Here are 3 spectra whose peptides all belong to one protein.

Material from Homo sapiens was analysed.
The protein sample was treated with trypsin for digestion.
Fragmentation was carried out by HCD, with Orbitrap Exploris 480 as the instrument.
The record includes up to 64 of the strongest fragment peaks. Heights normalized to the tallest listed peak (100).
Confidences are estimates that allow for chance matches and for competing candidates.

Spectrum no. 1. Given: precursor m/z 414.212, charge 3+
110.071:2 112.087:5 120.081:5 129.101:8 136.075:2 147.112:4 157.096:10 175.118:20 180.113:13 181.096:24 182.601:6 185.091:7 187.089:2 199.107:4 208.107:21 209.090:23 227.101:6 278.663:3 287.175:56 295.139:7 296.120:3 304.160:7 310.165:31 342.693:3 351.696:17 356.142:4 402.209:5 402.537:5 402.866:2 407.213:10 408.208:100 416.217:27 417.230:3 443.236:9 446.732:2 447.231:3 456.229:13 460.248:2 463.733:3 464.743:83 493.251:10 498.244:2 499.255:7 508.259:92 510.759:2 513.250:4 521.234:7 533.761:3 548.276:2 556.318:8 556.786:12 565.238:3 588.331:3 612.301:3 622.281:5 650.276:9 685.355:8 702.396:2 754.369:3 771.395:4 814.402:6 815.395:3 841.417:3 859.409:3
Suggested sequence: QPSPEEIRER
Est. probability: 99%
Matched peaks:
- 175.118: y1
- 304.160: y2
- 287.175: y4^2
- 351.696: y5^2
- 416.217: y6^2
- 464.743: y7^2
- 310.165: y7^3
- 508.259: y8^2
- 556.786: y9^2
- 533.761: b9^2
- 443.236: y3-17
- 556.318: y4-17
- 278.663: y4-17^2
- 685.355: y5-17
- 342.693: y5-18^2
- 814.402: y6-17
- 407.213: y6-18^2
- 456.229: y7-17^2
- 499.255: y8-18^2
- 548.276: y9-17^2
- 208.107: b2-18
- 209.090: b2-17
- 295.139: b3-18
- 296.120: b3-17
- 521.234: b5-18
- 650.276: b6-18
- 408.208: prec-18^3
- 157.096: internal PS-28
- 185.091: internal PS
- 199.107: internal PE-28
- 227.101: internal PE
- 356.142: internal PEE
- 754.369: internal PEEIRE
- 112.087: R-17 immonium

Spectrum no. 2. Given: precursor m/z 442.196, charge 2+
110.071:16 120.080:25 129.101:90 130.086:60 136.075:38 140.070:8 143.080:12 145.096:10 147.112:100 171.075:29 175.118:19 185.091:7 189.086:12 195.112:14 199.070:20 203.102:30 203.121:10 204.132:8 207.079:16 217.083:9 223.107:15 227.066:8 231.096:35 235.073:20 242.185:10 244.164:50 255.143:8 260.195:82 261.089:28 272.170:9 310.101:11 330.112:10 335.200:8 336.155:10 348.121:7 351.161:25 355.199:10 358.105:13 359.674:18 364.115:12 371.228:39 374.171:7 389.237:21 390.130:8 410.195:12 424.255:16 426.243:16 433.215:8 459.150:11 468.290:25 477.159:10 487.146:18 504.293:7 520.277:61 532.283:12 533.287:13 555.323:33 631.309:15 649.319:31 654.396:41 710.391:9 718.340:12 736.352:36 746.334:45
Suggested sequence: M[Oxidation]SEMELK
Est. probability: 99%
Matched peaks:
- 147.112: y1
- 260.195: y2
- 389.237: y3
- 520.277: y4
- 649.319: y5
- 736.352: y6
- 235.073: b2
- 364.115: b3
- 129.101: y1-18
- 130.086: y1-17
- 242.185: y2-18
- 371.228: y3-18
- 631.309: y5-18
- 718.340: y6-18
- 359.674: y6-18^2
- 171.075: b2-64
- 207.079: a2
- 410.195: prec-64^2
- 330.112: internal SEM-18
- 348.121: internal SEM
- 374.171: internal MEL
- 390.130: internal EME
- 477.159: internal SEME

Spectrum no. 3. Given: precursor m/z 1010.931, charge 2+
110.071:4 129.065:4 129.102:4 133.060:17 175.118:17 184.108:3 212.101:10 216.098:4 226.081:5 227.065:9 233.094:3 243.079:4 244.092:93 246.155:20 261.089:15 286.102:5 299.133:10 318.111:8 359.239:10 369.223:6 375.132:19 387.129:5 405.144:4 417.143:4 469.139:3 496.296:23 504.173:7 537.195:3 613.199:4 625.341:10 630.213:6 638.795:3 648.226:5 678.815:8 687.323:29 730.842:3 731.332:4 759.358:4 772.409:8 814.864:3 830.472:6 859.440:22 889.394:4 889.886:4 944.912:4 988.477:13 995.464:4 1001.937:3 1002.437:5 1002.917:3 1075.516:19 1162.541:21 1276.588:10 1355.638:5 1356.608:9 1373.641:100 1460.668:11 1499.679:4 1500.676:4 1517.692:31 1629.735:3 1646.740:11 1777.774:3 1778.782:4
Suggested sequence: DQMEGSPNSSESFEHIAR
Est. probability: 99%
Matched peaks:
- 175.118: y1
- 246.155: y2
- 359.239: y3
- 496.296: y4
- 625.341: y5
- 772.409: y6
- 859.440: y7
- 988.477: y8
- 1075.516: y9
- 1162.541: y10
- 1276.588: y11
- 638.795: y11^2
- 1373.641: y12
- 687.323: y12^2
- 1460.668: y13
- 730.842: y13^2
- 1517.692: y14
- 759.358: y14^2
- 1646.740: y15
- 1777.774: y16
- 889.394: y16^2
- 244.092: b2
- 375.132: b3
- 504.173: b4
- 648.226: b6
- 1355.638: y12-18
- 1356.608: y12-17
- 678.815: y12-17^2
- 1499.679: y14-18
- 1500.676: y14-17
- 814.864: y15-18^2
- 944.912: y17-17^2
- 226.081: b2-18
- 227.065: b2-17
- 630.213: b6-18
- 216.098: a2
- 1001.937: prec-18^2
- 184.108: internal PN-28
- 212.101: internal PN
- 233.094: internal ME-28
- 243.079: internal ME-18
- 261.089: internal ME
- 299.133: internal SPN
- 318.111: internal MEG
- 405.144: internal MEGS
- 110.071: H immonium
- 1002.437: prec-18^2 isotope
- 1778.782: y16 isotope

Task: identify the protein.
Protein PRRC2C (PRRC2C, Q9Y520).